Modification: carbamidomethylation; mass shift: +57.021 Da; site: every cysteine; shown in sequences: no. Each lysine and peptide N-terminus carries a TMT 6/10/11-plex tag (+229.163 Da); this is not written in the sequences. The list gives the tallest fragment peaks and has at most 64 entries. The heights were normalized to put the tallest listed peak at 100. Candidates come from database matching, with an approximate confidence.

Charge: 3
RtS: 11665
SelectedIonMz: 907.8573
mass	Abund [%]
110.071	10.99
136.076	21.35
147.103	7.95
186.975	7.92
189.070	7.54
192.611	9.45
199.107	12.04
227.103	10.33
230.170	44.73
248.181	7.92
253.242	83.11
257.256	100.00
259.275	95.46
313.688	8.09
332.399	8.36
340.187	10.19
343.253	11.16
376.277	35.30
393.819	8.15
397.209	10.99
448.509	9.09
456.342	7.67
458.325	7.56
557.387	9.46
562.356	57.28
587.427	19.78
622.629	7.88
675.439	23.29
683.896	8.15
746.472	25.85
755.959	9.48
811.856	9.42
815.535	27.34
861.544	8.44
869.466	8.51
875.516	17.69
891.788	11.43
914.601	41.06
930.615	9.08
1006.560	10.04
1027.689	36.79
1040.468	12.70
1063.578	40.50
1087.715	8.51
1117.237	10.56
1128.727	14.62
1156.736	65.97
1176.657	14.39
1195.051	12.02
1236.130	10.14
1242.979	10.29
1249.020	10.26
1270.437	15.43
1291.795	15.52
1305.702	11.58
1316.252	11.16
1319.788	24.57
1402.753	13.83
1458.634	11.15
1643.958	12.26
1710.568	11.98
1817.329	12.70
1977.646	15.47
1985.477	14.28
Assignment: KVEVLEYPELGMEAIWK (confidence 99%)
Modifications: only the fixed ones; Mass error: +2.5 ppm; Intensity explained: 45%; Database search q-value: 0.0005; Protein: fumarate hydratase (MGAL_10B058932, A0A8B6CSE8); Observed mass: 2720.550 Da
Fragment assignments: 136.08 -> immonium Y; 230.17 -> cleaved tag; 340.19 -> int. PEL; 376.28 -> y1; 397.21 -> int. PELG; 562.36 -> y2; 587.43 -> b1; 675.44 -> y3; 746.47 -> y4; 815.54 -> b3; 875.52 -> y5; 914.60 -> b4; 1006.56 -> y6; 1027.69 -> b5; 1063.58 -> y7; 1156.74 -> b6; 1176.66 -> y8; 1291.80 -> a7; 1305.70 -> y9; 1319.79 -> b7; 1402.75 -> y10

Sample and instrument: This sample is of Mytilus galloprovincialis origin. The sample: run type: fraction series; material: gills; mixed conditions: control, solvent control (acetone) and TDCPP 10 µg/L at 7 and 28 days; extract: high pH reversed-phase peptide fraction; fraction: fraction 6. The protease here was trypsin. Instrument for these spectra: LTQ Orbitrap Elite.